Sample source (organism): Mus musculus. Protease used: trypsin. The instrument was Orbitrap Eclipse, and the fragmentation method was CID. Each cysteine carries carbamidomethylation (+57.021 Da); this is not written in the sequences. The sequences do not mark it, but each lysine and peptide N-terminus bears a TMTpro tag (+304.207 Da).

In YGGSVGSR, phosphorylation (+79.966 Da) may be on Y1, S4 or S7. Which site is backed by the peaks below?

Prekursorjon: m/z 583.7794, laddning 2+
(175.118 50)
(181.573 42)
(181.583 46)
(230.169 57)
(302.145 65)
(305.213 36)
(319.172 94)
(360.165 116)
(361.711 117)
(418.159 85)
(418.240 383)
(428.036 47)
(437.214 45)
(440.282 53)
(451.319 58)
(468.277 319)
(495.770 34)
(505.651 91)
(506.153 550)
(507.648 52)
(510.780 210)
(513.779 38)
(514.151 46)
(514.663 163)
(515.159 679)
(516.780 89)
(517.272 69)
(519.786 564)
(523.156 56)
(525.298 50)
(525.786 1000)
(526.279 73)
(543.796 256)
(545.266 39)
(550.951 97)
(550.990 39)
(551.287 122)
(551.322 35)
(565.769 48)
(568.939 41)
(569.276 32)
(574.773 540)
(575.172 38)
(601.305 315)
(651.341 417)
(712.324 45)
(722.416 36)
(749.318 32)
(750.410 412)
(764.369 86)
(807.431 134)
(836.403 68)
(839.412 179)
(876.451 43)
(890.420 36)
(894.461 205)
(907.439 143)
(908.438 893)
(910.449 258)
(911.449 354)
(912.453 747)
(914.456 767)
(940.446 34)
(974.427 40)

S4, not Y1, is consistent with b1 at 468.277 and b2 at 525.298. Evidence: y3 at 319.172, y4 at 418.240 and b4 at 749.318. Fits S4. Does not fit S7. YGGS[Phospho]VGSR, modified at S4.

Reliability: 99%
Identified fragments: 574.773 is precursor-H2O 2+, 651.341 is b4-H3PO4, 750.410 is b5-H3PO4, 418.240 is y4, 468.277 is b1, 601.305 is y7-H3PO4, 894.461 is b7-H3PO4, 807.431 is b6-H3PO4, 319.172 is y3, 302.145 is y3-NH3, 440.282 is a1, 175.118 is y1, 525.298 is b2, 974.427 is b7-H2O, 305.213 is intact tag, 749.318 is b4